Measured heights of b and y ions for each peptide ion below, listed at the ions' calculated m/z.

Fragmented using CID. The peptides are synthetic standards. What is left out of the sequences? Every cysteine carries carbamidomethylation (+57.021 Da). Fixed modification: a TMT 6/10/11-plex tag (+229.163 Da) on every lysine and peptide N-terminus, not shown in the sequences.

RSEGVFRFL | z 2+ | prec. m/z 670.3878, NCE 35
mz[604.841]=100 b8²⁺
mz[738.430]=73 y6
mz[531.306]=71 b7²⁺
mz[954.504]=43 y8
mz[602.346]=42 b3
mz[582.340]=21 y4
mz[386.271]=20 b1
mz[473.303]=9 b2
mz[758.436]=8 b5
mz[867.472]=8 y7
mz[905.504]=8 b6
mz[279.170]=5 y2
mz[453.256]=5 b6²⁺
mz[435.271]=4 y3
mz[369.719]=2 y6²⁺
mz[434.240]=2 y7²⁺
mz[659.367]=2 b4
mz[330.187]=1 b4²⁺
mz[379.722]=1 b5²⁺
mz[681.408]=1 y5

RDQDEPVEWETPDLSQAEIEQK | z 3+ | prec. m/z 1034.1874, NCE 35
mz[913.923]=100 b13²⁺
mz[1016.507]=61 y15²⁺
mz[757.360]=59 b10²⁺
mz[744.384]=46 b4
mz[1486.795]=46 y11
mz[746.461]=43 y4
mz[970.479]=43 b6
mz[1078.011]=36 b16²⁺
mz[1299.114]=36 b20²⁺
mz[946.541]=33 y6
mz[1178.051]=29 b18²⁺
mz[1198.590]=29 b8
mz[875.504]=27 y5
mz[599.799]=24 b8²⁺
mz[633.377]=24 y3
mz[807.883]=24 b11²⁺
mz[1234.593]=24 b19²⁺
mz[376.276]=23 y1
mz[1179.089]=23 y18²⁺
mz[1274.715]=23 y9
mz[1113.529]=20 b17²⁺
mz[1614.760]=20 b11
mz[1363.143]=19 b21²⁺
mz[873.426]=16 b5
mz[1161.631]=16 y8
mz[1300.632]=16 y20²⁺
mz[501.298]=14 b2
mz[692.838]=14 b9²⁺
mz[372.696]=13 b4²⁺
mz[535.277]=11 b7²⁺
mz[1069.548]=11 b7
mz[1587.843]=11 y12
mz[794.425]=10 y12²⁺
mz[856.410]=10 b12²⁺
mz[1013.981]=10 b15²⁺
mz[437.217]=9 b5²⁺
mz[504.334]=9 y2
mz[1384.669]=9 b9
mz[1513.712]=9 b10
mz[1074.599]=7 y7
mz[951.986]=6 y14²⁺
mz[1389.742]=6 y10
mz[1902.965]=6 y14
mz[485.743]=4 b6²⁺
mz[1114.568]=4 y17²⁺
mz[386.271]=3 b1
mz[581.319]=3 y8²⁺
mz[629.357]=3 b3
mz[695.375]=3 y10²⁺
mz[1716.885]=3 y13
mz[315.182]=1 b3²⁺
mz[473.774]=1 y6²⁺
mz[1236.603]=1 y19²⁺

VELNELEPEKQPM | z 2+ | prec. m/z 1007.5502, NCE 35
mz[884.498]=100 b11²⁺
mz[958.523]=49 y6
mz[1056.578]=47 b7
mz[820.469]=20 b10²⁺
mz[814.451]=19 b5
mz[927.535]=17 b6
mz[458.281]=9 b2
mz[732.428]=9 y4
mz[1200.650]=9 y8
mz[685.408]=8 b4
mz[1087.566]=8 y7
mz[1282.673]=7 b9
mz[571.365]=6 b3
mz[1443.735]=5 y10
mz[1556.819]=4 y11
mz[329.239]=3 b1
mz[861.470]=3 y5
mz[1329.692]=3 y9
mz[1685.862]=3 y12
mz[933.025]=2 b12²⁺
mz[1639.931]=2 b10
mz[1767.989]=1 b11

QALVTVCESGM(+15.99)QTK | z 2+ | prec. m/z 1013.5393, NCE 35
mz[641.418]=100 b4
mz[542.350]=83 b3
mz[1385.660]=83 y10
mz[1185.544]=67 y8
mz[429.266]=50 b2
mz[742.466]=50 b5
mz[841.534]=50 b6
mz[358.229]=33 b1
mz[376.276]=33 y1
mz[642.810]=33 y9²⁺
mz[896.471]=33 y6
mz[1130.608]=33 b8
mz[1284.613]=33 y9
mz[1484.729]=33 y11
mz[1217.640]=17 b9
mz[1421.697]=17 b11

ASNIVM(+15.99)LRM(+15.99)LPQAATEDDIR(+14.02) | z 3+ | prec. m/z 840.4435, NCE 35
mz[833.400]=100 y7
mz[1109.556]=100 b18²⁺
mz[302.219]=47 y2
mz[808.447]=28 b12²⁺
mz[1052.042]=21 b17²⁺
mz[1130.655]=9 b8
mz[417.246]=7 y3
mz[714.435]=7 b5
mz[1129.548]=7 y10
mz[1166.098]=6 b19²⁺
mz[565.278]=5 y10²⁺
mz[615.366]=5 b4
mz[695.338]=5 y12²⁺
mz[773.388]=5 y13²⁺
mz[994.529]=5 b16²⁺
mz[879.484]=4 b14²⁺
mz[695.891]=3 b10²⁺
mz[762.363]=3 y6
mz[904.437]=3 y8
mz[930.008]=3 b15²⁺
mz[502.282]=2 b3
mz[532.273]=2 y4
mz[565.831]=2 b8²⁺
mz[639.349]=2 b9²⁺
mz[744.417]=2 b11²⁺
mz[952.982]=2 y16²⁺
mz[1066.546]=2 y18²⁺
mz[1242.632]=2 y11
mz[1389.668]=2 y12
mz[1390.775]=2 b10
mz[301.207]=1 b1
mz[388.239]=1 b2
mz[661.315]=1 y5
mz[843.965]=1 b13²⁺
mz[903.448]=1 y15²⁺
mz[1009.524]=1 y17²⁺
mz[1032.496]=1 y9

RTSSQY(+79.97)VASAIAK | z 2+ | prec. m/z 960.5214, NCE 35
mz[376.276]=100 y1
mz[1473.730]=97 b11
mz[447.313]=78 y2
mz[789.503]=69 y6
mz[1544.767]=69 b12
mz[1360.646]=56 b10
mz[560.397]=49 y3
mz[718.466]=49 y5
mz[1131.601]=48 y8
mz[1534.772]=44 y12
mz[888.572]=41 y7
mz[631.434]=40 y4
mz[1346.692]=38 y10
mz[1202.577]=37 b8
mz[1433.724]=32 y11
mz[574.351]=30 b3
mz[386.271]=27 b1
mz[1032.471]=16 b6
mz[566.304]=14 y8²⁺
mz[661.383]=13 b4
mz[601.792]=12 b8²⁺
mz[487.319]=11 b2
mz[717.366]=10 y11²⁺
mz[772.887]=8 b12²⁺
mz[1259.660]=5 y9
mz[1289.609]=5 b9
mz[680.827]=4 b10²⁺
mz[737.369]=4 b11²⁺
mz[444.789]=3 y7²⁺
mz[630.334]=3 y9²⁺
mz[767.889]=2 y12²⁺
mz[645.308]=1 b9²⁺

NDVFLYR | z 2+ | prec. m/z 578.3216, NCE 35
mz[697.403]=100 y5
mz[459.240]=86 b2
mz[818.461]=64 b5
mz[705.377]=50 b4
mz[981.524]=25 b6
mz[558.308]=17 b3
mz[598.335]=10 y4
mz[812.430]=10 y6
mz[175.119]=8 y1
mz[344.213]=8 b1
mz[338.182]=3 y2
mz[451.266]=3 y3

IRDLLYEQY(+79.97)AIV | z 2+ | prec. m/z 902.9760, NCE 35
mz[787.895]=100 b10²⁺
mz[844.437]=77 b11²⁺
mz[752.376]=33 b9²⁺
mz[840.550]=13 b5
mz[630.861]=10 b8²⁺
mz[614.382]=9 b3
mz[1003.614]=7 b6
mz[1132.656]=6 b7
mz[802.338]=5 y6
mz[673.296]=4 y5
mz[727.466]=4 b4
mz[1191.570]=3 y9
mz[343.254]=2 b1
mz[499.355]=2 b2
mz[502.311]=2 b6²⁺
mz[566.832]=2 b7²⁺
mz[1078.486]=1 y8

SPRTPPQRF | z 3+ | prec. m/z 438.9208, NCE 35
mz[285.682]=100 b3²⁺
mz[322.187]=91 y2
mz[644.352]=73 y5
mz[497.288]=64 b7²⁺
mz[336.206]=55 b4²⁺
mz[547.299]=36 y4
mz[317.202]=27 b1
mz[745.399]=27 y6
mz[414.255]=18 b2
mz[166.086]=9 y1
mz[499.780]=9 y8²⁺
mz[570.356]=9 b3
mz[575.338]=9 b8²⁺